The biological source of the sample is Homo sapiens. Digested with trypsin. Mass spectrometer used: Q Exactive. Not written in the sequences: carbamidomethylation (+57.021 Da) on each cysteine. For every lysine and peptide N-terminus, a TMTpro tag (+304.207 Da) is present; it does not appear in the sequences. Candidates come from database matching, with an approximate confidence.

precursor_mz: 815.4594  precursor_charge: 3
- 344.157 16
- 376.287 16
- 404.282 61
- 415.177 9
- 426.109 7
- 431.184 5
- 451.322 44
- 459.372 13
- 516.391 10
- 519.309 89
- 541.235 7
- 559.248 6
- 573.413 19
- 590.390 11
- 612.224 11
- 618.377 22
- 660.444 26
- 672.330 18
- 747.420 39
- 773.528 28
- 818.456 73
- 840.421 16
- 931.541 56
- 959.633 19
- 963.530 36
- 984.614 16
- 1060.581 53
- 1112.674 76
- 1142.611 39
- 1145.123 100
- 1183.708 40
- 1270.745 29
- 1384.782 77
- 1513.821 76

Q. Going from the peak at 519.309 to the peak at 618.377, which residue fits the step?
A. The match is valine (V): gap 99.068, residue mass 99.068.

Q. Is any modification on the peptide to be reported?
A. No modifications to list.

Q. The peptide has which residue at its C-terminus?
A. K (lysine).

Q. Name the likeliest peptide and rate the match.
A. VDVEALENSAGATYIRK [99%]

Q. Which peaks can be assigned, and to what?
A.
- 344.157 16 unassigned
- 376.287 16 a1
- 404.282 61 b1
- 415.177 9 unassigned
- 426.109 7 unassigned
- 431.184 5 unassigned
- 451.322 44 y1
- 459.372 13 unassigned
- 516.391 10 unassigned
- 519.309 89 b2
- 541.235 7 unassigned
- 559.248 6 unassigned
- 573.413 19 unassigned
- 590.390 11 unassigned
- 612.224 11 unassigned
- 618.377 22 b3
- 660.444 26 unassigned
- 672.330 18 unassigned
- 747.420 39 b4
- 773.528 28 unassigned
- 818.456 73 b5
- 840.421 16 unassigned
- 931.541 56 b6
- 959.633 19 unassigned
- 963.530 36 y15++
- 984.614 16 y5
- 1060.581 53 b7
- 1112.674 76 y7
- 1142.611 39 unassigned
- 1145.123 100 unassigned
- 1183.708 40 y8
- 1270.745 29 y9
- 1384.782 77 y10
- 1513.821 76 y11

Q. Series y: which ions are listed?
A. y1, y5, y7, y8, y9, y10, y11 and y15.

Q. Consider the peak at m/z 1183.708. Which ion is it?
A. m/z 1183.708 represents y8, namely the last 8 residues (AGATYIRK), charge 1+.